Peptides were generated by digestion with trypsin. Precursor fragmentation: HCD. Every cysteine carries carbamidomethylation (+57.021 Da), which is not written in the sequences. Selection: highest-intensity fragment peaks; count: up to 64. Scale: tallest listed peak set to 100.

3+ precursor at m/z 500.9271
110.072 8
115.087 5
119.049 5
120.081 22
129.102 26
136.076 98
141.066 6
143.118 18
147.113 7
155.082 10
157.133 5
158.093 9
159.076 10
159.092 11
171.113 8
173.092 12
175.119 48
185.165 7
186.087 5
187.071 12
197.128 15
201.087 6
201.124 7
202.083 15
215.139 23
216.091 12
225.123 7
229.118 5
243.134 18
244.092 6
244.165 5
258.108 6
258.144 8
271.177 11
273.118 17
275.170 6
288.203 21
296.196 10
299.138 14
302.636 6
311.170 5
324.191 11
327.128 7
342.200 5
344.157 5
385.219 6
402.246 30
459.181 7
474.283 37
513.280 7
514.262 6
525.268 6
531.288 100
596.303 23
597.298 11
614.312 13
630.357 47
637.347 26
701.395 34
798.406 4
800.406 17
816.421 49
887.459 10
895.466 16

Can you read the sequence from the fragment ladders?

The precursor sits at m/z 500.9271 with charge 3+, so the neutral mass is 1499.759 Da.

y ladder, starting at 19.018 for water plus a proton, read from the C-terminus:
y1 175.119: +156.101 = R
y2 288.203: +113.084 = L/I
y3 402.246: +114.043 = N
y4 531.288: +129.042 = E
y5 630.357: +99.069 = V
y6 701.395: +71.038 = A
y7 816.421: +115.026 = D
y8 887.459: +71.038 = A
Beyond the last y ion, up to the whole peptide (MH+): 613.31 = unidentified residues

We read the b series from the N-terminus, starting from a proton (1.007):
b2 243.134: +242.127 = maybe E + L/I, or K + N; order not shown
b3 342.200: +99.066 = V
b? 614.312: +272.112 = unidentified residues

So far the sequence reads <gap 242.127>V<gap 272.112>ADAVENLR, with masses in place of the unread parts. L stands for leucine or isoleucine, which have the same mass.

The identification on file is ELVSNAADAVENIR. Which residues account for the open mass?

The gap of 242.127 is EL, calculated 242.127.
The gap of 272.112 is SNA, calculated 272.112.
The peptide's calculated mass is 1499.758 Da.

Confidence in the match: confident
Fragment assignments: 175.12 is y1; 288.20 is y2; 402.25 is y3; 531.29 is y4; 630.36 is y5; 701.40 is y6; 816.42 is y7; 887.46 is y8; 243.13 is b2; 342.20 is b3; 614.31 is b6; 158.09 is y1-NH3; 271.18 is y2-NH3; 385.22 is y3-NH3; 513.28 is y4-H2O; 514.26 is y4-NH3; 798.41 is y7-H2O; 225.12 is b2-H2O; 324.19 is b3-H2O; 525.27 is b5-H2O; 596.30 is b6-H2O; 215.14 is a2; 143.12 is AV-CO internal; 159.08 is AD-CO internal; 171.11 is AV internal; 186.09 is NA internal; 187.07 is AD internal; 201.12 is VE-CO internal; 202.08 is SN internal; 229.12 is VE internal; 244.09 is EN internal; 258.11 is AAD internal; 273.12 is SNA internal; 344.16 is SNAA internal